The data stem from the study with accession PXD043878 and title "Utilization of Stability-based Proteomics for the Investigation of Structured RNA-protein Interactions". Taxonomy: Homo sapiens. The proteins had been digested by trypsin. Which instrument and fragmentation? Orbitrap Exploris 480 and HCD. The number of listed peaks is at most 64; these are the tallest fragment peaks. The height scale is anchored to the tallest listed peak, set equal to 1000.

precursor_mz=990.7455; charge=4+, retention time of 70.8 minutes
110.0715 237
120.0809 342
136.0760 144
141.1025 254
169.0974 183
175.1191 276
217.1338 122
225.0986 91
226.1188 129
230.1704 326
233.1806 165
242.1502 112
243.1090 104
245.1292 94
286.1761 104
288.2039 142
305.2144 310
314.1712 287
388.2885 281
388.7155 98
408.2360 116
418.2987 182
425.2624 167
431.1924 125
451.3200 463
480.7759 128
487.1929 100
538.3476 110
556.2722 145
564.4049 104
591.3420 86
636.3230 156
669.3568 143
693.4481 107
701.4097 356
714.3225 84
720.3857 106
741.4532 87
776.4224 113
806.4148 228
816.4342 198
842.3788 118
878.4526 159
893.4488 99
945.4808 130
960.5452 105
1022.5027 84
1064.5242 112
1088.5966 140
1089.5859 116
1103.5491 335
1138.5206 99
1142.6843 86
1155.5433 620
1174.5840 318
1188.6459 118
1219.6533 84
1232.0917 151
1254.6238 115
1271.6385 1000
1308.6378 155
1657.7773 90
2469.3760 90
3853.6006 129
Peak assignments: 175.1191 (y1), 288.2039 (y2), 425.2624 (y3), 538.3476 (y4), 701.4097 (y5), 816.4342 (y6), 945.4808 (y7), 1103.5491 (y9), 1174.5840 (y10), 1271.6385 (y11), 636.3230 (y11^2), 314.1712 (b3), 556.2722 (b5), 669.3568 (b6), 806.4148 (b7), 893.4488 (b8), 1155.5433 (b10), 1232.0917 (b20^2), 408.2360 (y3-17), 1022.5027 (b9-18), 1138.5206 (b10-17), 286.1761 (a3), 141.1025 (PA-28 internal), 169.0974 (PA internal), 217.1338 (PF-28 internal), 225.0986 (HS internal), 226.1188 (PAG internal), 242.1502 (IQ internal), 243.1090 (QN internal), 245.1292 (PF internal), 431.1924 (DPFA internal), 487.1929 (HSFD internal), 720.3857 (K[TMTpro]GDD internal), 110.0715 (H immonium), 120.0809 (F immonium), 136.0760 (Y immonium), 305.2144 (cleaved tag)
Interpretation: [Acetyl]-SAIQNLHSFDPFADASK[TMTpro]GDDLLPAGTEDYIHIR
Reliability: very strong
Protein: Eukaryotic translation initiation factor 1 (EIF1, P41567) | Taxon: Homo sapiens | Measured neutral mass: 3958.953 Da | Residues whose order the peaks leave open: S1-I3, Q4-N5, F9-D10, P11-D20, G25-T26